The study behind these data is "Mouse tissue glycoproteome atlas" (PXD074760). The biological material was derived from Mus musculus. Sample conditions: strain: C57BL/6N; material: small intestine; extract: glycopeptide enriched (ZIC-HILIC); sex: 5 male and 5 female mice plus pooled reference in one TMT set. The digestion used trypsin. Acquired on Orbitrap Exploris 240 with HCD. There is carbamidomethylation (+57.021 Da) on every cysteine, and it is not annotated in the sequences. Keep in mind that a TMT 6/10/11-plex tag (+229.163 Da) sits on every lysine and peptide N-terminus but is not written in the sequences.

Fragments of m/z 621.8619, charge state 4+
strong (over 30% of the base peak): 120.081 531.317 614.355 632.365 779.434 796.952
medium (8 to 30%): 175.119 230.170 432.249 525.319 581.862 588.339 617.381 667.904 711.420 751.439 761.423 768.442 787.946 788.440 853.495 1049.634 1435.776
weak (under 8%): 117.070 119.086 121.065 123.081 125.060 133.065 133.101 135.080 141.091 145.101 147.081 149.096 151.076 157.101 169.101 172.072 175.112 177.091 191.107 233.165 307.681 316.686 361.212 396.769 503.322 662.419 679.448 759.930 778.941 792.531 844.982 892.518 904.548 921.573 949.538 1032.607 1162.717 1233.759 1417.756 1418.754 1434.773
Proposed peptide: MAVTFIGNSTAIQELFKR
Chance of being right: 99%
Theoretical neutral mass: 2483.3976 Da | Precursor mass error: +8.4 ppm | Bond coverage: 16 of 17 | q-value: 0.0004 | Protein: Tubulin beta-5 chain (Tubb5, P99024) | Protein positions: 363-380
Explained peaks: y1 175.119, y3 679.448, y4 792.531, y4^2+ 396.769, y5 921.573, y6 1049.634, y6^2+ 525.319, y7 1162.717, y7^2+ 581.862, y8 1233.759, y8^2+ 617.381, y9^2+ 667.904, y10^2+ 711.420, y11^2+ 768.442, y12^2+ 796.952, y13^2+ 853.495, b1 361.212, b2 432.249, b3 531.317, b4 632.365, b5 779.434, b6 892.518, b7 949.538, b12 1435.776, y3-NH3 662.419, y5-NH3 904.548, y6-NH3 1032.607, y11-NH3^2+ 759.930, y12-H2O^2+ 787.946, y12-NH3^2+ 788.440, y13-NH3^2+ 844.982, b4-H2O 614.355, b5-H2O 761.423, b12-NH3 1418.754, a3 503.322, a5 751.439, int GN 172.072, imm(F) 120.081, cleaved tag 230.170